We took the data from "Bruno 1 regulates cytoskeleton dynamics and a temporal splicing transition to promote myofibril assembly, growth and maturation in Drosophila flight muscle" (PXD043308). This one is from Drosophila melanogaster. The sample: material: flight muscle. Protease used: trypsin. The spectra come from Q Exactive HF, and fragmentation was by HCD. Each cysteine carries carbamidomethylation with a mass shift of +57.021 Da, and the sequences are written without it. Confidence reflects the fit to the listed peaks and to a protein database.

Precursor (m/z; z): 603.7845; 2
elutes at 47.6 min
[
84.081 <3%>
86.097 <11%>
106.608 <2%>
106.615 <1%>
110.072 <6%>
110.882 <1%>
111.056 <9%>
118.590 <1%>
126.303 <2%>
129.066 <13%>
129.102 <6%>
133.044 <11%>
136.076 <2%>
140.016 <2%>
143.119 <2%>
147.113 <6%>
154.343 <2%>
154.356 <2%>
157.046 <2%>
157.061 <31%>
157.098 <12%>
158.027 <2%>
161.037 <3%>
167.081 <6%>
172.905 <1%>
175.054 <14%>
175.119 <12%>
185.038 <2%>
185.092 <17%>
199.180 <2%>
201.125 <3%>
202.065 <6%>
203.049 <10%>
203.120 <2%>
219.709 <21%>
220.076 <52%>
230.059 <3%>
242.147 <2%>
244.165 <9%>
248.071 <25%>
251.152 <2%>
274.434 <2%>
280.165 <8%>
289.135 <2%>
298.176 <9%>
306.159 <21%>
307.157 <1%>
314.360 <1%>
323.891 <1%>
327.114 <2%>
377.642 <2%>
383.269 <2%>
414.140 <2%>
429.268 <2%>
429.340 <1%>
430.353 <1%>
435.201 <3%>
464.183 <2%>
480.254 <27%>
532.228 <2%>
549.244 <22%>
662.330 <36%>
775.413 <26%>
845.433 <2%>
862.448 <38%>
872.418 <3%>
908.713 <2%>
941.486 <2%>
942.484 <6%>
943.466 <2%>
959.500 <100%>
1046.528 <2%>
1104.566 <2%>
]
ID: CSPSLLNEMR (high, 99%)
Intensity explained: 69%
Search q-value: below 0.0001
Taxon: Drosophila melanogaster
Precursor neutral mass: 1205.554 Da
Residues the ladder does not order: none
Fragment ions: 959.500 y8; 220.076 a2; 862.448 y7; 662.330 y5; 480.254 y8++; 775.413 y6; 248.071 b2; 549.244 y4; 306.159 y2; 185.092 internal SP; 175.119 y1; 157.098 internal SP-CO; 86.097 immonium L/I; 133.044 a1; 298.176 internal PSL; 280.165 internal PSL-H2O; 167.081 internal SP-H2O; 230.059 b2-H2O; 435.201 y3; 201.125 internal SL; 327.114 b3-H2O; 1046.528 y9; 289.135 y2-NH3; 941.486 y8-H2O; 414.140 b4-H2O